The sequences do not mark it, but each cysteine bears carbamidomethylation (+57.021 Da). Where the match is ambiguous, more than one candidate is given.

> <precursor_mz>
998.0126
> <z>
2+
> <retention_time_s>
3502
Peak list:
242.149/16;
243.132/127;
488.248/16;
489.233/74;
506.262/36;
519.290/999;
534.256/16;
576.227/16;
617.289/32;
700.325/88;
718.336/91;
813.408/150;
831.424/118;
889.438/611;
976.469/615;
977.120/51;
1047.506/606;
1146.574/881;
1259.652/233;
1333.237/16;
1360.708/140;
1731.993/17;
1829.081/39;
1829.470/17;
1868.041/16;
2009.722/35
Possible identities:
  GALEYTTIVASPASDPAGFK, probability 90%
Modifications: none
Intensity explained: 89%
Cleavages seen: 9 of 19
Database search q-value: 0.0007
Neutral mass: 1994.011 Da
Peak labels: 242.149 = b3; 243.132 = LE internal; 506.262 = a5; 519.290 = y5; 534.256 = b5; 617.289 = b6-H2O; 718.336 = b7-H2O; 831.424 = b8-H2O; 889.438 = y9; 976.469 = y10; 1047.506 = y11; 1146.574 = y12; 1259.652 = y13; 1360.708 = y14

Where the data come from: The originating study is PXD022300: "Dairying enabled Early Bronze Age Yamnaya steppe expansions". Conditions of this sample: organism: Homo sapiens; material: dental calculus (ancient). Protein cleavage by trypsin. Mass spectrometer: Q Exactive HF.